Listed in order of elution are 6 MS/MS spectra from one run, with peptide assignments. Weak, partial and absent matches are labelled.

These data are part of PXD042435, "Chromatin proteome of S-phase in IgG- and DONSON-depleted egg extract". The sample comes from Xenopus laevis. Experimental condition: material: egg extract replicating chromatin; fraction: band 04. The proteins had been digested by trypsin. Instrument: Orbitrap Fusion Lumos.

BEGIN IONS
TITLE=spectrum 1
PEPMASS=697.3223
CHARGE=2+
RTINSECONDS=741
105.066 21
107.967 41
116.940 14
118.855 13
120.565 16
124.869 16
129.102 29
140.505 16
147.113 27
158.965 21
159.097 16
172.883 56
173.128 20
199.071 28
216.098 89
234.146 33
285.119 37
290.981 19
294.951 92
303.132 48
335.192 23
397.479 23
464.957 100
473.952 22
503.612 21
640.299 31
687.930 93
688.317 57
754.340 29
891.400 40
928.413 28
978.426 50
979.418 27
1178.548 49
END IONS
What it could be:
1) SQSLSHNSSMTSK	99%
Mass error: -0.2 ppm | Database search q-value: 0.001 | Observed mass: 1392.630 Da
Ion assignments: 216.10 (b2) | 688.32 (parent-H2O++) | 978.43 (y9) | 1178.55 (y11) | 303.13 (b3) | 891.40 (y8) | 285.12 (b3-H2O) | 234.15 (y2) | 640.30 (b6) | 129.10 (y1-H2O) | 754.34 (b7) | 199.07 (b2-NH3) | 928.41 (b9) | 147.11 (y1) | 335.19 (y3)

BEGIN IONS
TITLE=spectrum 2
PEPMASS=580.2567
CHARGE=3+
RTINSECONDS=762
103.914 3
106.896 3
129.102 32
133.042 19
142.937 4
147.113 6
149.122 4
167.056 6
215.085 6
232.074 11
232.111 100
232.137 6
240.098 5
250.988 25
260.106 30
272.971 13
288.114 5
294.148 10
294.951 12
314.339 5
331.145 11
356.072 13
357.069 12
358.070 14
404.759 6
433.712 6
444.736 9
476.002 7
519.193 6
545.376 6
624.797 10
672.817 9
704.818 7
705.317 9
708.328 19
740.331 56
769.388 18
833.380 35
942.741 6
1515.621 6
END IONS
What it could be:
1) C(cam)VAC(cam)ESAKPGANAEM(ox)K	90%
Mass error: -0.1 ppm | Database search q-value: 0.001 | Observed mass: 1737.748 Da
Ion assignments: 232.11 (a2) | 740.33 (y14++) | 833.38 (y8) | 129.10 (y1-H2O) | 260.11 (b2) | 708.33 (y14-CH4SO++) | 133.04 (a1) | 769.39 (y8-CH4SO) | 331.15 (b3) | 232.07 (internal AC(cam)) | 294.15 (y2) | 624.80 (y12++) | 705.32 (y13++ 13C) | 672.82 (y13-CH4SO++) | 704.82 (y13++) | 147.11 (y1)

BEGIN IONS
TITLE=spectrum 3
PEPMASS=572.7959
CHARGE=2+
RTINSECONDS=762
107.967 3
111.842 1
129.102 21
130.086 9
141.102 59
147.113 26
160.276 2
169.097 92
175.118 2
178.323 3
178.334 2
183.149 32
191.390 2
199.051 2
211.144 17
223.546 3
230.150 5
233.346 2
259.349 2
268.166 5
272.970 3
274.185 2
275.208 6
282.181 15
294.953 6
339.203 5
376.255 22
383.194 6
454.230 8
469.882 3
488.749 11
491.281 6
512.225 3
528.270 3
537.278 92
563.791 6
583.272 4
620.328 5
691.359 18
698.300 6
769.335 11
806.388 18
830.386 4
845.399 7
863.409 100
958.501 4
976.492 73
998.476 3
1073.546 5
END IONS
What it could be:
1) APLGDAEDTKK	99%
Mass error: +0.1 ppm | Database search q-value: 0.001 | Observed mass: 1143.577 Da
Ion assignments: 863.41 (y8) | 169.10 (b2) | 537.28 (y10++) | 976.49 (y9) | 141.10 (a2) | 183.15 (internal PL-CO) | 147.11 (y1) | 376.26 (y3) | 129.10 (y1-H2O) | 806.39 (y7) | 691.36 (y6) | 211.14 (internal PL) | 282.18 (b3) | 488.75 (y9++) | 769.34 (b8) | 130.09 (y1-NH3) | 454.23 (b5) | 845.40 (y8-H2O) | 563.79 (parent-H2O++) | 491.28 (y4) | 383.19 (internal PLGD) | 275.21 (y2) | 620.33 (y5) | 230.15 (internal TK) | 339.20 (b4) | 1073.55 (y10) | 268.17 (internal PLG) | 583.27 (internal PLGDAE) | 528.27 (y10-H2O++) | 998.48 (b10)

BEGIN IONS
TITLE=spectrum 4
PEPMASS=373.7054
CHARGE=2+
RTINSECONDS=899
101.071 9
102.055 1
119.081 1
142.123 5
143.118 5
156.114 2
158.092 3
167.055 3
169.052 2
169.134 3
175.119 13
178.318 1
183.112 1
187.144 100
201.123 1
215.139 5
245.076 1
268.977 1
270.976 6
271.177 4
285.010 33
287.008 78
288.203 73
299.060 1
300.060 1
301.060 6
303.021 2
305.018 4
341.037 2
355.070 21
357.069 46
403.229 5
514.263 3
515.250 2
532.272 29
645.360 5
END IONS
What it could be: none found
Observed mass: 745.396 Da

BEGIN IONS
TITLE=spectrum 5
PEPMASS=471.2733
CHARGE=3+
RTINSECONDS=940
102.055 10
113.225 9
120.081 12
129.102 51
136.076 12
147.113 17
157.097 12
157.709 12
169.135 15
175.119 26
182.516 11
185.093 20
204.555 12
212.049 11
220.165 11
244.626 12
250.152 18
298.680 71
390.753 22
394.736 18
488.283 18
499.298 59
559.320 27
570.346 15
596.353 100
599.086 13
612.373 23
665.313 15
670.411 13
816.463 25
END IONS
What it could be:
1) KKVESPFPPVQR	90%
Mass error: -0.2 ppm | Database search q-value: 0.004 | Observed mass: 1410.798 Da
Ion assignments: 596.35 (y5) | 298.68 (y5++) | 499.30 (y4) | 129.10 (b2++) | 175.12 (y1) | 816.46 (b7) | 185.09 (internal SP) | 250.15 (y4++) | 120.08 (immonium F) | 157.10 (internal SP-CO) | 102.06 (immonium E)

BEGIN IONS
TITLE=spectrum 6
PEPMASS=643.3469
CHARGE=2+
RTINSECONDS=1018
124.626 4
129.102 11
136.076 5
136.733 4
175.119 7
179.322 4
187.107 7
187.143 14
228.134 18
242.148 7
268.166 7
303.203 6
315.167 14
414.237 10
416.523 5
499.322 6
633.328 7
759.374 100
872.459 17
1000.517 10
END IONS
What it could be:
1) VSVQIPSQNGTR	90%
Mass error: +0.5 ppm | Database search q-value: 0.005 | Observed mass: 1284.679 Da
Ion assignments: 759.37 (y7) | 228.13 (internal VQ) | 872.46 (y8) | 315.17 (internal SVQ) | 414.24 (b4) | 1000.52 (y9) | 175.12 (y1) | 268.17 (b3-H2O) | 187.11 (b2) | 242.15 (internal QI)